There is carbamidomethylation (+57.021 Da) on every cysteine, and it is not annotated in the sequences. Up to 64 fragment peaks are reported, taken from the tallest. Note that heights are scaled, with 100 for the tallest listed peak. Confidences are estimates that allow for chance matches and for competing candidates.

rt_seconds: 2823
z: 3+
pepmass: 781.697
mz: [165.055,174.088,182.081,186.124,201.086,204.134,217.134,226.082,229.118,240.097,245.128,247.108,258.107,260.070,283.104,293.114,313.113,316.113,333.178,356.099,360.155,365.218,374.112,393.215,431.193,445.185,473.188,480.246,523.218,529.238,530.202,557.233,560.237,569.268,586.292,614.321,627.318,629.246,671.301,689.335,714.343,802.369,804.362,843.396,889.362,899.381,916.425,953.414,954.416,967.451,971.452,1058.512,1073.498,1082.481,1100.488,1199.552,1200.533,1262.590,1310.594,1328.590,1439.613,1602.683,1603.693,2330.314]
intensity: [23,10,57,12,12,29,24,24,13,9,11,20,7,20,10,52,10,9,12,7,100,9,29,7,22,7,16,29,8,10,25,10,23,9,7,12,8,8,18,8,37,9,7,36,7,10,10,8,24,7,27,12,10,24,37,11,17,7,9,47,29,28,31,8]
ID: ENSPFLNNVEVEQESFFEGK
How sure: 99%
Calculated mass: 2342.0703 Da
Matched intensity: 36%
Precursor neutral mass: 2342.069 Da
Fragment matches: y2-H2O (186.124), y2 (204.134), b2-H2O (226.082), b3-H2O (313.113), y3 (333.178), y4 (480.246), b5-H2O (557.233), y5 (627.318), b6-NH3 (671.301), y6 (714.343), b7 (802.369), y7 (843.396), b8-NH3 (899.381), b8 (916.425), y8-NH3 (954.416), y8 (971.452), y9-H2O (1082.481), y9 (1100.488), y10 (1199.552), y11-H2O (1310.594), y11 (1328.590)

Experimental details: The sample is from Homo sapiens. Recorded for this sample: run type: fraction series; strain: MHCC97H; material: cells; health: hepatocellular carcinoma; method: Q Exactive, data-dependent LC-MS/MS; fraction: fraction 1. The fragmentation method was HCD.